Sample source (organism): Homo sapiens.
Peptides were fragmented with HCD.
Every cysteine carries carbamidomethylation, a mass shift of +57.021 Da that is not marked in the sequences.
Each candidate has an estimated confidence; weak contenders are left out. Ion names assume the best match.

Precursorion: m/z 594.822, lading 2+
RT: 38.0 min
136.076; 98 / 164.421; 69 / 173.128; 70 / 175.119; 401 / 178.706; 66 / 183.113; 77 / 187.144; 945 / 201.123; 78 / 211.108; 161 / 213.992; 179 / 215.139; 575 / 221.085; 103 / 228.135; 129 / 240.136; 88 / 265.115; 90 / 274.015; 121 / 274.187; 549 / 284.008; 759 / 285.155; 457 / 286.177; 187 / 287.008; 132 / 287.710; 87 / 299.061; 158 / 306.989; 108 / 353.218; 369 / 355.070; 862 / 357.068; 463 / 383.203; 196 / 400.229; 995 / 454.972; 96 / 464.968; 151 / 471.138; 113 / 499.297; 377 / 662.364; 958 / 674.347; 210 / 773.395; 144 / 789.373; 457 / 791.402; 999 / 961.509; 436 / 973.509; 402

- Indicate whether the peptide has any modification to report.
  Negative.

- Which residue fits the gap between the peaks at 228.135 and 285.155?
  A residue mass of 57.021, that of glycine (G), matches the observed gap of 57.020.

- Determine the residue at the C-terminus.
  Arginine, written R.

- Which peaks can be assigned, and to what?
  175.119	y1
400.229	y3
499.297	y4
662.364	y5
791.402	y6
961.509	y8
228.135	b2
285.155	b3
383.203	y3-NH3
773.395	y6-H2O
211.108	b2-NH3
136.076	imm(Y)

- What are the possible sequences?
  LNGLEYVPQR (99%)

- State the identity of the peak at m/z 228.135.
  m/z 228.135 is identified as b2, representing the first 2 residues (LN), charge 1+.

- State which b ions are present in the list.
  b2 and b3.

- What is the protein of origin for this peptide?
  Sestrin-3 (SESN3, P58005), residues 142 to 151.